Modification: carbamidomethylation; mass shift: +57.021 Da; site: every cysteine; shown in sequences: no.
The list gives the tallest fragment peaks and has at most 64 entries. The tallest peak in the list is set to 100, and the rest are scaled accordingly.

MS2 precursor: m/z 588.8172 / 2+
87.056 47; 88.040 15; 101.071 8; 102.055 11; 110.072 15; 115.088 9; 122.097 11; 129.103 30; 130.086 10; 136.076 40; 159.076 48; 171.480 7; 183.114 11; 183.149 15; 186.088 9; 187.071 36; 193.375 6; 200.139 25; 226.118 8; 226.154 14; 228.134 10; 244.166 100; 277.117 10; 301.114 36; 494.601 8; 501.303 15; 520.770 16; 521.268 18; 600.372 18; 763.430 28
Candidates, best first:
1. DANLYVSGLPK | 99%
Modified residues: none
Calculated mass: 1175.6186 Da
Matched intensity: 76%
Bonds covered: 6 of 10
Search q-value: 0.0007
Order taken from the database: D1-A2, S7-L9, P10-K11
Peak labels: 244.166 -> y2, 501.303 -> y5, 600.372 -> y6, 763.430 -> y7, 187.071 -> b2, 301.114 -> b3, 129.103 -> y1-H2O, 130.086 -> y1-NH3, 226.154 -> y2-H2O, 88.040 -> a1, 159.076 -> a2, 186.088 -> internal AN, 200.139 -> internal NL-CO, 228.134 -> internal NL, 87.056 -> immonium N, 136.076 -> immonium Y

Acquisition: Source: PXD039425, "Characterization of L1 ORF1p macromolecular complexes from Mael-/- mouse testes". The sample was obtained from Mus musculus. Conditions of this sample: strain: C57BL/6; material: testis extract; genotype: Mael knockout; time: 3 months of age; treatment: anti-ORF1p immunoprecipitation; extract: 300 mM KCl wash; rnase treatment: none. The proteins underwent trypsin digestion. The instrument was Q Exactive, and the fragmentation method was HCD.